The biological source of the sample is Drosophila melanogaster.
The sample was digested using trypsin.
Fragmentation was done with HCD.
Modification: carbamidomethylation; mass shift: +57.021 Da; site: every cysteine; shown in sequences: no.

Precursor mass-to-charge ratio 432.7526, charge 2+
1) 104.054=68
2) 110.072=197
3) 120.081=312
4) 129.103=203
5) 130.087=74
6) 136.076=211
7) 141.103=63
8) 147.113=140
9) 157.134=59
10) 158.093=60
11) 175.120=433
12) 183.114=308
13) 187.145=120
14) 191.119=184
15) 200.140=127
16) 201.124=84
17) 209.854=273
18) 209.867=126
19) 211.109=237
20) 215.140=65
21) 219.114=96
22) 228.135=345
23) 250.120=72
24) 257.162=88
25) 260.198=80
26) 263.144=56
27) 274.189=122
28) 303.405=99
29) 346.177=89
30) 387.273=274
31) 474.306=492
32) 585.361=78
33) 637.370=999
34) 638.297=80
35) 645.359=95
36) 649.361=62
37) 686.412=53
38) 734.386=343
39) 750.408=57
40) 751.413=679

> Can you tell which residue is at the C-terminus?
The residue is arginine (R).

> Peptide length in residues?
Peptide length = 7 residues.

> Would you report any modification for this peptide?
No, nothing to report.

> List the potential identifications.
LNYSLVR (confident, 99%)

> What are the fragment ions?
[(136.076, "immonium Y"), (158.093, "y_1-NH3"), (175.120, "y_1"), (183.114, "SL-H2O internal"), (200.140, "a_2"), (201.124, "SL internal"), (211.109, "b_2-NH3"), (228.135, "b_2"), (257.162, "y_2-NH3"), (274.189, "y_2"), (387.273, "y_3"), (474.306, "y_4"), (637.370, "y_5"), (734.386, "y_6-NH3"), (751.413, "y_6")]

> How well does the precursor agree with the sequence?
Error +4.8 ppm vs. calculated m/z 432.7505.

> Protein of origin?
GM14617p (Mccc1, Q9V9T5), residues 520 to 526.